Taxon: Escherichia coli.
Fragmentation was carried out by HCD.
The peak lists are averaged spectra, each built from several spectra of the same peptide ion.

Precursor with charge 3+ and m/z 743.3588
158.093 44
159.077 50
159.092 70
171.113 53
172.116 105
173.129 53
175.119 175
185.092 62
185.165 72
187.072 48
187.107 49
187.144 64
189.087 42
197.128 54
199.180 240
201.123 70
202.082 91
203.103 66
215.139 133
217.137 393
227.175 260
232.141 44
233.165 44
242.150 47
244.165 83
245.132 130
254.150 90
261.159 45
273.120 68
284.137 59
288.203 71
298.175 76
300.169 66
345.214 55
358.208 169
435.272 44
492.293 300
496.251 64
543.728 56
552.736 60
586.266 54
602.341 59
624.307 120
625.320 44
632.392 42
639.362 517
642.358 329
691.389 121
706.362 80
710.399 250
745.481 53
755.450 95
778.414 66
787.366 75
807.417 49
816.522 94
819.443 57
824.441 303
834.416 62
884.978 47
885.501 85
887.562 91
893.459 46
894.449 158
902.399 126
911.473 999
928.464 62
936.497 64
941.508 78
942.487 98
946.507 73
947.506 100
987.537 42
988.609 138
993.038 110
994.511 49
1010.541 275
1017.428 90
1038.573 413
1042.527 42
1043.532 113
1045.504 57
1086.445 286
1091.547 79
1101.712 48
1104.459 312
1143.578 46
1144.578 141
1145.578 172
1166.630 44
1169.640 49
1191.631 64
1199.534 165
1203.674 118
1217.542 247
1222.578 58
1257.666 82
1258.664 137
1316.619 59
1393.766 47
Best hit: STLGHQYDN[+0.9840]SLVSN[+0.9840]AFGFLR
P(correct): 0.99
Modified residues: deamidation on N9 and deamidation on N14; Calculated mass: 2227.0546 Da; Explained intensity: 29%; Species: Escherichia coli
Peak identities:
- 158.093: y1-NH3
- 175.119: y1
- 189.087: b2
- 288.203: y2
- 435.272: y3
- 492.293: y4
- 496.251: b5
- 543.728: b10-H2O^2
- 552.736: b10^2
- 624.307: b6
- 625.320: b6 isotope
- 639.362: y5
- 710.399: y6
- 787.366: b7
- 894.449: y8-H2O
- 902.399: b8
- 994.511: y9-NH3
- 1017.428: b9
- 1086.445: b10-H2O
- 1104.459: b10
- 1199.534: b11-H2O
- 1217.542: b11
- 1316.619: b12